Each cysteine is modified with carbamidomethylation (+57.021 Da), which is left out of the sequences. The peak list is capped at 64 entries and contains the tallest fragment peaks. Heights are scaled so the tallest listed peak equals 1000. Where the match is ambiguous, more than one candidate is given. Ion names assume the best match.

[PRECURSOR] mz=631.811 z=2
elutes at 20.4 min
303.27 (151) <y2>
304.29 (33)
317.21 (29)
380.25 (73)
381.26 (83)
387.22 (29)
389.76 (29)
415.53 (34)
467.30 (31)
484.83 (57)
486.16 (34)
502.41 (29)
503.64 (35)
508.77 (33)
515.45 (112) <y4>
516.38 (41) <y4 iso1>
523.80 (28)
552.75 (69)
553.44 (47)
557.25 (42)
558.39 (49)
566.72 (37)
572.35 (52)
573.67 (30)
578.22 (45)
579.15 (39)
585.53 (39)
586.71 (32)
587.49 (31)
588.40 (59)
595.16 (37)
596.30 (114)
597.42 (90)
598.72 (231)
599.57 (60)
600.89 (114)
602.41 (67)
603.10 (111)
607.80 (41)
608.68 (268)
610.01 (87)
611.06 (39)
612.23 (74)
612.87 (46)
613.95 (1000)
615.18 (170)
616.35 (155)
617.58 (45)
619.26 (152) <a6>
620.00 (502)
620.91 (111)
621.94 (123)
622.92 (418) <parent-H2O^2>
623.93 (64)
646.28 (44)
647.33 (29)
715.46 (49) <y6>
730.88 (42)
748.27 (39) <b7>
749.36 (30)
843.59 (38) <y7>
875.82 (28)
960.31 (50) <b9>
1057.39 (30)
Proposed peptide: SATCQVTPDRK
Probability: 99%
Explained intensity: 18%
Source protein: Stabilin-1 (Stab1, Q8R4Y4)
Location: 330-340
Species: Mus musculus

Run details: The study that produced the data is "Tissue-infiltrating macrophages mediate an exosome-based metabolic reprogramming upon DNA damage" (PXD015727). Biological source: Mus musculus. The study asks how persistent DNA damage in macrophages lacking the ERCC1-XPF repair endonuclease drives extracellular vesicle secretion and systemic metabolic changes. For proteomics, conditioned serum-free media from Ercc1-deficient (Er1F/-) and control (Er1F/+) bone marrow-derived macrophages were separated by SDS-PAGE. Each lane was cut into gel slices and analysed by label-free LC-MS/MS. Conditions of this sample: run type: fraction series; material: bone marrow-derived macrophage conditioned medium; medium: serum-free medium; time: 24 hours culture; extract: SDS-PAGE gel slices, in-gel trypsin digest. Protease used: trypsin. Measurements were performed with LTQ Orbitrap as the instrument. The fragment scans are low resolution (about ±0.5 m/z).